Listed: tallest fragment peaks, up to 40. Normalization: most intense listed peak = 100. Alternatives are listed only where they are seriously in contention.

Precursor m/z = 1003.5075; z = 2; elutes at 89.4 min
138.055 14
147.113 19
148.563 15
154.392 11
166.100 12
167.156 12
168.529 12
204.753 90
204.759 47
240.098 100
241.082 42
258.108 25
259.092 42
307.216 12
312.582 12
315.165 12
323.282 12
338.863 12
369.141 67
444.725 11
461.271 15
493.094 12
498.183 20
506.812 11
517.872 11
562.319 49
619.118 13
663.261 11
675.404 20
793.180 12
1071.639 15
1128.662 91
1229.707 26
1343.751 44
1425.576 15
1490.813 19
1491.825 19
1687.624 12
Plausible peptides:
* EQEEFNTGPLSVLTQSVK, 0.99
Modifications: none | Precursor error: +0.0 ppm | Share of listed intensity explained: 64% | Cleavages seen: 10 of 17 | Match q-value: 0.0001
What each peak is: {"147.113": "y1", "240.098": "b2-H2O", "241.082": "b2-NH3", "258.108": "b2", "259.092": "internal-EE", "315.165": "internal-QSV", "369.141": "b3-H2O", "461.271": "y4", "498.183": "b4-H2O", "562.319": "y5", "663.261": "b5", "675.404": "y6", "1071.639": "y10", "1128.662": "y11", "1229.707": "y12", "1343.751": "y13", "1490.813": "y14", "1491.825": "y14 13C"}

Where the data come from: The protein sample was treated with trypsin for digestion. MS used: Q Exactive.